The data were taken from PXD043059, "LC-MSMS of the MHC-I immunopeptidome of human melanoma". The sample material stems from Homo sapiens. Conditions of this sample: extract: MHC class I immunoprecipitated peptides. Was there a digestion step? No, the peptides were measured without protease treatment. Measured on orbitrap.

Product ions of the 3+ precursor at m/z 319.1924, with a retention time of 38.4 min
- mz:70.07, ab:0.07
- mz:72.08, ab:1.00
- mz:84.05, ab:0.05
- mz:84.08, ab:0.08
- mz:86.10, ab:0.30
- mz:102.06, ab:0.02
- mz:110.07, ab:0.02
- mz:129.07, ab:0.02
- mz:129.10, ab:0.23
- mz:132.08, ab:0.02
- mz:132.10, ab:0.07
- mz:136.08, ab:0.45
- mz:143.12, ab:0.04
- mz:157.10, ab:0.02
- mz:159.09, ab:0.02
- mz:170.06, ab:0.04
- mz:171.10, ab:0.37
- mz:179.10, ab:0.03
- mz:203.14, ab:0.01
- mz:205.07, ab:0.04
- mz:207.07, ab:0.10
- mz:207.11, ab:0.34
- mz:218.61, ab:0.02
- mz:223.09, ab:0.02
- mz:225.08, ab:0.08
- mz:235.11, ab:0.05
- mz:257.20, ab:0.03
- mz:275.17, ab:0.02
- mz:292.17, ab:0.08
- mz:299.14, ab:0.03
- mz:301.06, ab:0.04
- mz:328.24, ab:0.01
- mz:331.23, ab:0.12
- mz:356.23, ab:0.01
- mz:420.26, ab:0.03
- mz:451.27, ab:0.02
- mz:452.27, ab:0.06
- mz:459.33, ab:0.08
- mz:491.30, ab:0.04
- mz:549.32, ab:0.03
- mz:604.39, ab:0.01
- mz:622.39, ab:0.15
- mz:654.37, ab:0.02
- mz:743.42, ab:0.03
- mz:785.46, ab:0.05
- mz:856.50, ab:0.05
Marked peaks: y1 +L (132.10), y2 +A (203.14), y3 +K (331.23), y4 +K (459.33), y5 +Y (622.39), y6 +Y (785.46), y7 +A (856.50), a2 (143.12), internal AY-CO (207.11), internal AY (235.11), internal KK (257.20), internal YK (292.17), internal KKA (328.24), internal YKK (420.26), internal YKKA (491.30), imm. V (72.08), imm. K-NH3 (84.08), imm. L/I (86.10), imm. Y (136.08)
Hits:
1. VAYYKKAL	99%
Modified residues: none
Elemental formula: C47H74N10O11
Calculated mass: 954.5539 Da
Precursor mass error: +1.6 ppm
Explained intensity: 68%
Bond coverage: 7 of 7
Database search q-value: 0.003
From protein: Small glutamine-rich tetratricopeptide repeat-containing protein alpha (SGTA, O43765)
Protein's organism: Homo sapiens